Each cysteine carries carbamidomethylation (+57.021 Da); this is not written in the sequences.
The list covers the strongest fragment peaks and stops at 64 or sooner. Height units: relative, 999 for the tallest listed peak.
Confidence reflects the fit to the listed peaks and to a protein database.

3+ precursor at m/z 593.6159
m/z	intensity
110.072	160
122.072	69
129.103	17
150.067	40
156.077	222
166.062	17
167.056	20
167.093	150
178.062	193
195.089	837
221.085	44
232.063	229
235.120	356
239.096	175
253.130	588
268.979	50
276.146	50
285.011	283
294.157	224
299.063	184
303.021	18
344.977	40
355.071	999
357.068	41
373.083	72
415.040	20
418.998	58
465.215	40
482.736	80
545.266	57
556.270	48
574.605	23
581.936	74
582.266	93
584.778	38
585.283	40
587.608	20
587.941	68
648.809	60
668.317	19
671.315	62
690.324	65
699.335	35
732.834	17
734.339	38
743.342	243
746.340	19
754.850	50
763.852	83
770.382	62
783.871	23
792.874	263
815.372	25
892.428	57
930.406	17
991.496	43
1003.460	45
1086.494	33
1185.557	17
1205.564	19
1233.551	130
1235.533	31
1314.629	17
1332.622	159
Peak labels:
| m/z | ion |
|---|---|
| 156.08 | y1 |
| 253.13 | y2 |
| 815.37 | y7 |
| 930.41 | y8 |
| 1185.56 | y10 |
| 743.34 | y13^2 |
| 792.87 | y14^2 |
| 574.61 | y15^3 |
| 195.09 | b2 |
| 294.16 | b3 |
| 482.74 | b9^2 |
| 556.27 | b10^2 |
| 584.78 | b11^2 |
| 648.81 | b12^2 |
| 699.34 | b13^2 |
| 763.85 | b14^2 |
| 235.12 | y2-H2O |
| 465.22 | y4-H2O |
| 734.34 | y13-H2O^2 |
| 783.87 | y14-H2O^2 |
| 276.15 | b3-H2O |
| 690.32 | b13-H2O^2 |
| 754.85 | b14-H2O^2 |
| 167.09 | a2 |
| 587.61 | precursor-H2O^3 |
| 587.94 | precursor-NH3^3 |
| 110.07 | imm H |
| 585.28 | b11^2+i |
Match: GHVGQDRVDFGQTEPH
Conf.: confident, 99%
Chemical formula: C75H111N25O26
Intensity explained: 52%
Bond coverage: 12 of 15
Protein match: Semaphorin-7A (SEMA7A, O75326)
Position in protein: 60-75
Protein's organism: Homo sapiens
Neutral mass: 1777.826 Da
Residues the ladder does not order: G4-D6, R7-V8

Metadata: Taxon: Homo sapiens. Fragmentation: HCD.